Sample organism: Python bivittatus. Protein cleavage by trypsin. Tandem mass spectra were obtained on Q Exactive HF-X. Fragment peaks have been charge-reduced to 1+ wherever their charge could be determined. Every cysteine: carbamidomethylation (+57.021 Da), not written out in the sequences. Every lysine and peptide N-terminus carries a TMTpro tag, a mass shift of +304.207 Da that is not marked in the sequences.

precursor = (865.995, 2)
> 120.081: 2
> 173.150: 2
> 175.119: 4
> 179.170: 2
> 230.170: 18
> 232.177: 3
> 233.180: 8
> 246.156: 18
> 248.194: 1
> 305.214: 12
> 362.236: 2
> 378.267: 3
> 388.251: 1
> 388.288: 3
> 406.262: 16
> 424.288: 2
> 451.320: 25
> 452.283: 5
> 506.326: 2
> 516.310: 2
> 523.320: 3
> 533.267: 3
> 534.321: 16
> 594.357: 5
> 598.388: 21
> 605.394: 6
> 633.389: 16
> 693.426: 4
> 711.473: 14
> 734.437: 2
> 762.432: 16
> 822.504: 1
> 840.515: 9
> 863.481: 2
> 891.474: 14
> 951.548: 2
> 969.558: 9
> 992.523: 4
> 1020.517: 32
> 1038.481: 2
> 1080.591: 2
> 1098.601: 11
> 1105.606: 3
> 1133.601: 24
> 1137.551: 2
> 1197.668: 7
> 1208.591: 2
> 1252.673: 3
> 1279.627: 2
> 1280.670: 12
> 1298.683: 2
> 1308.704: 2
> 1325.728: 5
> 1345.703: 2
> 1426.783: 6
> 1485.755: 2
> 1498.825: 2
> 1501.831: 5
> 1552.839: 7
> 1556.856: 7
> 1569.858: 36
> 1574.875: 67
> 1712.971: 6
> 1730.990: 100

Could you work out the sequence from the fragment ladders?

The neutral mass of the precursor (m/z 865.995, 2+) is 1729.975 Da.

Series: y; read from: C-terminus; start: water plus a proton (19.018):
y1 451.320: +432.302 = K(+304.21)
y2 598.388: +147.068 = F
y3 711.473: +113.085 = L/I
y4 840.515: +129.042 = E
y5 969.558: +129.043 = E
y6 1098.601: +129.043 = E
y7 1197.668: +99.067 = V
y8 1325.728: +128.060 = Q
The last y ion falls 405.25 short of MH+, which corresponds to T with the terminal +304.21

Reading from the N-terminal end, the b series starts at a proton (1.007):
b1 406.262: +405.255 = T with the terminal +304.21
b2 534.321: +128.059 = Q
b3 633.389: +99.068 = V
b4 762.432: +129.043 = E
b5 891.474: +129.042 = E
b6 1020.517: +129.043 = E
b7 1133.601: +113.084 = L/I
b8 1280.670: +147.069 = F
From the last b ion up to MH+ less water: 432.30 = K(+304.21)

The matching peptide is TQVEEELFK; 1729.975 Da is its calculated mass. The steps do not tell L from I, so the letters chosen there are not shown by the ladders.

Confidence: 99%
Identified fragments: 451.320 is y1, 598.388 is y2, 711.473 is y3, 840.515 is y4, 969.558 is y5, 1098.601 is y6, 1197.668 is y7, 1325.728 is y8, 406.262 is b1, 534.321 is b2, 633.389 is b3, 762.432 is b4, 891.474 is b5, 1020.517 is b6, 1133.601 is b7, 1280.670 is b8, 822.504 is y4-H2O, 951.548 is y5-H2O, 1080.591 is y6-H2O, 1308.704 is y8-NH3, 516.310 is b2-H2O, 378.267 is a1, 506.326 is a2, 605.394 is a3, 734.437 is a4, 863.481 is a5, 992.523 is a6, 1105.606 is a7, 1252.673 is a8, 1730.990 is parent, 120.081 is imm(F), 305.214 is tag ion